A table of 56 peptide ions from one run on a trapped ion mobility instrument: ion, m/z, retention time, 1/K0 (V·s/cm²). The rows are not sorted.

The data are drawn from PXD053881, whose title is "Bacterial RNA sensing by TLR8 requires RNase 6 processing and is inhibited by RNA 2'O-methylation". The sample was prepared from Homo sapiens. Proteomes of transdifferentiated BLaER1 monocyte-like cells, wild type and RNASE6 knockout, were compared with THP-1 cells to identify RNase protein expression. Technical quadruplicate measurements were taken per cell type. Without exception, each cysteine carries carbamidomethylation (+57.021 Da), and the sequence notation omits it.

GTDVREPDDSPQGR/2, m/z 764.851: 8.0 min, 1/K0 0.978
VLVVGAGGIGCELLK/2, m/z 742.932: 73.9 min, 1/K0 1.048
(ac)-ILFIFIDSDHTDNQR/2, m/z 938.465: 94.3 min, 1/K0 1.156
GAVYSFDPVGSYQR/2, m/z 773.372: 57.9 min, 1/K0 1.012
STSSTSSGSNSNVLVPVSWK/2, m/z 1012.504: 60.4 min, 1/K0 1.161
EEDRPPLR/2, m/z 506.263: 7.5 min, 1/K0 0.829
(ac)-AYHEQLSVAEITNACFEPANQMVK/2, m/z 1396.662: 75.8 min, 1/K0 1.442
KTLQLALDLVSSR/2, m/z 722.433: 64.6 min, 1/K0 1.031
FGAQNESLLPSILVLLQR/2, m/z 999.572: 94.6 min, 1/K0 1.180
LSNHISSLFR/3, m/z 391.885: 39.5 min, 1/K0 0.724
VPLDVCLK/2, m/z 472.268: 44.2 min, 1/K0 0.822
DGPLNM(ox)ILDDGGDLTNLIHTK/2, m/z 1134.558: 87.6 min, 1/K0 1.347
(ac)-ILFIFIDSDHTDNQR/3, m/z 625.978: 94.3 min, 1/K0 0.828
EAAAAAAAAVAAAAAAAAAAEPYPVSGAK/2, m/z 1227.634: 88.6 min, 1/K0 1.325
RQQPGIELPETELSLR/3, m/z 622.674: 63.5 min, 1/K0 0.831
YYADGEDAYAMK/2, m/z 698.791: 30.8 min, 1/K0 0.971
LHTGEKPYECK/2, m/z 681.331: 6.2 min, 1/K0 0.954
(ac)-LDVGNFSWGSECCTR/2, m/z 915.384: 76.7 min, 1/K0 1.096
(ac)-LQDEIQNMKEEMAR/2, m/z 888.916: 59.1 min, 1/K0 1.115
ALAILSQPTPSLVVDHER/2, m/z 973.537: 67.7 min, 1/K0 1.203
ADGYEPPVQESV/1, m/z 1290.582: 46.1 min, 1/K0 1.551
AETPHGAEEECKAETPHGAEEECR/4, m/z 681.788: 9.4 min, 1/K0 0.885
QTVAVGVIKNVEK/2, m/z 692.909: 36.2 min, 1/K0 1.021
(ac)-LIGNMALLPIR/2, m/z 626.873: 89.0 min, 1/K0 0.916
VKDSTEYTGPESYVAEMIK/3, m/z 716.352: 70.5 min, 1/K0 0.901
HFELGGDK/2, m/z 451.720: 10.9 min, 1/K0 0.759
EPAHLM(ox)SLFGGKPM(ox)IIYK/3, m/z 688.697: 59.2 min, 1/K0 0.957
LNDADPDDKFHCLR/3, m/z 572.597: 24.5 min, 1/K0 0.862
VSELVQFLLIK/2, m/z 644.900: 86.6 min, 1/K0 0.950
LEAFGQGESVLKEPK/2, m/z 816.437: 44.9 min, 1/K0 1.106
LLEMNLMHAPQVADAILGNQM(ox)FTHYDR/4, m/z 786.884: 85.1 min, 1/K0 1.024
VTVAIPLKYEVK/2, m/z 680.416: 54.5 min, 1/K0 1.038
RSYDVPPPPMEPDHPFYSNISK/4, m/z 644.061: 56.1 min, 1/K0 0.943
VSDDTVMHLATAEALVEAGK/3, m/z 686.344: 73.5 min, 1/K0 0.869
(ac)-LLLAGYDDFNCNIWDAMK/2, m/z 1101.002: 95.0 min, 1/K0 1.213
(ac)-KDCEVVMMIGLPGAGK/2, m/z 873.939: 74.4 min, 1/K0 1.086
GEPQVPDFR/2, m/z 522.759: 39.0 min, 1/K0 0.808
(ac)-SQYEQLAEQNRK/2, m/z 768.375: 23.4 min, 1/K0 1.035
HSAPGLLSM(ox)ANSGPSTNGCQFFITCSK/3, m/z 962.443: 65.1 min, 1/K0 1.000
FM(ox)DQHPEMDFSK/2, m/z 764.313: 30.3 min, 1/K0 0.991
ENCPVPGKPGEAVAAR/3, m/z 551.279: 17.1 min, 1/K0 0.832
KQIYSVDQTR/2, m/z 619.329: 10.4 min, 1/K0 0.907
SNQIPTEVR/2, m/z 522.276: 17.0 min, 1/K0 0.844
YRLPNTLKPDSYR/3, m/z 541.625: 34.2 min, 1/K0 0.849
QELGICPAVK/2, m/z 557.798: 33.4 min, 1/K0 0.895
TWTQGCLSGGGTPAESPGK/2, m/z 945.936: 35.1 min, 1/K0 1.118
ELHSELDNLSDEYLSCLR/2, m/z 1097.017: 76.7 min, 1/K0 1.212
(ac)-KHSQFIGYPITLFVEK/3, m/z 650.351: 79.1 min, 1/K0 0.830
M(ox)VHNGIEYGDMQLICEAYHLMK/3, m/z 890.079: 83.0 min, 1/K0 1.136
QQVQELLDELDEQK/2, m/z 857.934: 73.4 min, 1/K0 1.065
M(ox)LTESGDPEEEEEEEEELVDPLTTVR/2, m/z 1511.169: 78.9 min, 1/K0 1.396
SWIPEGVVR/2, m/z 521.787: 56.1 min, 1/K0 0.841
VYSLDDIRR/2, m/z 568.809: 32.0 min, 1/K0 0.893
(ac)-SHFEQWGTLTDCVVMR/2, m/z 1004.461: 76.4 min, 1/K0 1.150
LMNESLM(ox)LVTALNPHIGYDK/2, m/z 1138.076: 79.1 min, 1/K0 1.346
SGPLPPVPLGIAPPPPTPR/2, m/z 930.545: 77.3 min, 1/K0 1.107